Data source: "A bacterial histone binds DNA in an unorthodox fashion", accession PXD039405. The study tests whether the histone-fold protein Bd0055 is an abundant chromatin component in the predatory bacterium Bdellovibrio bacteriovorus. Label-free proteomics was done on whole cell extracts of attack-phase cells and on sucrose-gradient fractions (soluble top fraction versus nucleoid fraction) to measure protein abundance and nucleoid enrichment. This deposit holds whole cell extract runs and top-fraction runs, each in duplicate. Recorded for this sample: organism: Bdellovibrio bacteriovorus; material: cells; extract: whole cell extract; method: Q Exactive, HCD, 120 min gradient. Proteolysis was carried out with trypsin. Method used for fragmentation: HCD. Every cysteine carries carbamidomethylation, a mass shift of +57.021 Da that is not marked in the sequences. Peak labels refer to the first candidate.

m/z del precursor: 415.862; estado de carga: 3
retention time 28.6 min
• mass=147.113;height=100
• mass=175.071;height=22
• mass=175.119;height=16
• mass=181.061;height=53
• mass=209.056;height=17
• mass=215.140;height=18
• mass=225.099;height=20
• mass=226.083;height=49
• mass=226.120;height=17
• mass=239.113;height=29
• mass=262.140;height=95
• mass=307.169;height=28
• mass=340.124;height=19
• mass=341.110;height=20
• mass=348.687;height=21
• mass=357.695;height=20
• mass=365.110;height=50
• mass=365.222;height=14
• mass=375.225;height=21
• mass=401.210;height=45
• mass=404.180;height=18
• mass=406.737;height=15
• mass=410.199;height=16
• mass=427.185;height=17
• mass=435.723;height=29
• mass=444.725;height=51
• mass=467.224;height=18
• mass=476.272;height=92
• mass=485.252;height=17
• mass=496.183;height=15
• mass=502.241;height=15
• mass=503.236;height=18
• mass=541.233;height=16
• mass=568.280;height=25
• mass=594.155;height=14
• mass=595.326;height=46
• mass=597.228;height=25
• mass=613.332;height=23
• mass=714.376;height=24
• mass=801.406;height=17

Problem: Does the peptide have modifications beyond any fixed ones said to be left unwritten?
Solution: No, nothing to report.

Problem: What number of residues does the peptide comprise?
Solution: Its length is 11 residues.

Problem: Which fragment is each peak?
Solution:
- y1+, 147.113
- internal SS, 175.071
- internal TL, 215.140
- b2-H2O+, 225.099
- b2-NH3+, 226.083
- internal TH, 239.113
- y2+, 262.140
- y5++, 307.169
- b3-H2O+, 340.124
- b3-NH3+, 341.110
- y6-H2O++, 348.687
- y6++, 357.695
- y3+, 375.225
- y7++, 401.210
- y8-H2O++, 435.723
- y8++, 444.725
- internal HTLD, 467.224
- y4+, 476.272
- y9++, 502.241
- b10-H2O++, 541.233
- y5-H2O+, 595.326
- y5+, 613.332
- y6+, 714.376
- y7+, 801.406

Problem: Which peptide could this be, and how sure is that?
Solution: QNDSSTHTLDK (99%)

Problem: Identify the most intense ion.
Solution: That peak, m/z 147.113, is y1+: the last residue (K), charge 1+.

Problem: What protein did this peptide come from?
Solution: Lipoprotein (Bd1981, Q6MLM6, Bdellovibrio bacteriovorus), residues 33 to 43.

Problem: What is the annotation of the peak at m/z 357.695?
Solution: The signal at m/z 357.695 is annotated y6++: the last 6 residues (THTLDK), charge 2+.

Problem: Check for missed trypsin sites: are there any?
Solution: No missed sites.